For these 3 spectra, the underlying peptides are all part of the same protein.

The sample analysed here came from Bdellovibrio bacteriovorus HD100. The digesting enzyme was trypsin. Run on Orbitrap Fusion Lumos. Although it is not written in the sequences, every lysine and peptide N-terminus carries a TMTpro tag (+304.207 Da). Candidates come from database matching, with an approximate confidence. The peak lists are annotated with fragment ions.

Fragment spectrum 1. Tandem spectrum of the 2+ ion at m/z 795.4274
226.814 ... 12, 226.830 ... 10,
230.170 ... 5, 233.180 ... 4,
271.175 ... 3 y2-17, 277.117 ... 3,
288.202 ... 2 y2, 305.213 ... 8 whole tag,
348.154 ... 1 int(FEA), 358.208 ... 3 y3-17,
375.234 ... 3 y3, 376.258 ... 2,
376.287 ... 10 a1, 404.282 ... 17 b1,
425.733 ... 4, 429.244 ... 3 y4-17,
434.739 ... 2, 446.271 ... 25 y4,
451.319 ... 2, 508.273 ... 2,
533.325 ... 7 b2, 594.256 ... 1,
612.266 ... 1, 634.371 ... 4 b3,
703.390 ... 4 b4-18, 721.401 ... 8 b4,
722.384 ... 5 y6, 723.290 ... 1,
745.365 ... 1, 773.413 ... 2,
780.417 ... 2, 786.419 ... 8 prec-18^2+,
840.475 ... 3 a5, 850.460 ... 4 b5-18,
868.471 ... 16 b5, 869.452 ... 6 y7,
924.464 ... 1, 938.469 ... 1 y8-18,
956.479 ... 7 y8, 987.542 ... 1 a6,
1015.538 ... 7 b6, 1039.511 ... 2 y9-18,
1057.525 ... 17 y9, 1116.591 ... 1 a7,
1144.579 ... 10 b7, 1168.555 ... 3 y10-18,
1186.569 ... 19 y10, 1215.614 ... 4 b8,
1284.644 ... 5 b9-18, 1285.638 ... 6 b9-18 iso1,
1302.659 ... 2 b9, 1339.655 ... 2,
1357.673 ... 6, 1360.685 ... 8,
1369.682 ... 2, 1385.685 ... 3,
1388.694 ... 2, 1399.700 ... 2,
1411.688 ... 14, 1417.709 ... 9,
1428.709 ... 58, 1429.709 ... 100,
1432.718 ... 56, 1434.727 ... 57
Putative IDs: {"VETSFFEASLR": "99%"}

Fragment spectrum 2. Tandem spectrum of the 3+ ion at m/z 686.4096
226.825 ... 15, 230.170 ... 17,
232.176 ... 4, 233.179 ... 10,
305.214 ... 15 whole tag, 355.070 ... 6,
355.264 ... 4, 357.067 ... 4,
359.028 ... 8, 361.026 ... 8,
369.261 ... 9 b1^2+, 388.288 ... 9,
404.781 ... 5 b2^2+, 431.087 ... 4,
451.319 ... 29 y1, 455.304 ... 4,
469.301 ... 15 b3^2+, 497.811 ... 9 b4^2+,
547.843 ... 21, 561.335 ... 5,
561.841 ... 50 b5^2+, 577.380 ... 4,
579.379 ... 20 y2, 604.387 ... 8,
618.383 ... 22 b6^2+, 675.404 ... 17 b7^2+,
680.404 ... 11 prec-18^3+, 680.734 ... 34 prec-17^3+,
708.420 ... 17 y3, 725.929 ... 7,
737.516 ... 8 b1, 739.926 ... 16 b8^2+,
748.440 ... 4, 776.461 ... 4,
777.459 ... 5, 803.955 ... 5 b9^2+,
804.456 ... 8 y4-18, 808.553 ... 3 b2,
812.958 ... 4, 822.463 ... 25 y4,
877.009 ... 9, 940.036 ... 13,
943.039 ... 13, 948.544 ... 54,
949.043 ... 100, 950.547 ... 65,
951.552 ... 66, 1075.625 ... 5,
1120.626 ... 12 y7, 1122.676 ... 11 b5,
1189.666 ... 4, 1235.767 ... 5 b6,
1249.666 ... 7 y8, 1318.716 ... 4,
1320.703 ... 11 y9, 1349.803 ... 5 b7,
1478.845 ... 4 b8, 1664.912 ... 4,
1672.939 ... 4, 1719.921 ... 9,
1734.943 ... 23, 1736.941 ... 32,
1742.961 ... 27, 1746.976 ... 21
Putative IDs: {"KAEGQLNEQK": "99%"}

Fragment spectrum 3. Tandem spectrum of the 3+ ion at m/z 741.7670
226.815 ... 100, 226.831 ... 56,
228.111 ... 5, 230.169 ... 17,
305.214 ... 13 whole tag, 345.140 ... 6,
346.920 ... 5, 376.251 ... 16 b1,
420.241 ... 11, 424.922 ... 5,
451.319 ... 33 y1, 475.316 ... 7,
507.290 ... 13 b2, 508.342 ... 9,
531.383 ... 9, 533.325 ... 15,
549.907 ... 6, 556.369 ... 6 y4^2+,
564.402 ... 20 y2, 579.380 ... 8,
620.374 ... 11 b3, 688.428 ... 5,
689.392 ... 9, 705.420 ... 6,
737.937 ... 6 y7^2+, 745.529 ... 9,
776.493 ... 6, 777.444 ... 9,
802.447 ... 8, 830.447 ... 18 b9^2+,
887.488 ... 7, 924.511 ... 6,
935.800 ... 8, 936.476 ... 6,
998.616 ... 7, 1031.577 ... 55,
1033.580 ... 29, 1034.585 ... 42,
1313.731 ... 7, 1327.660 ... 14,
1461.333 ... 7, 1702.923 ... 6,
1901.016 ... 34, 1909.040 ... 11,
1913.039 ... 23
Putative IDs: {"AMLESFEKDLK": "99%"}

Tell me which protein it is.
TIGR03545 family protein (Bd2946, Q6MJ40).

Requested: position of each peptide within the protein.
VETSFFEASLR (66-76), AMLESFEKDLK (194-204), KAEGQLNEQK (603-612).

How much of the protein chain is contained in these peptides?
A total of 32 of 651 residues (5%).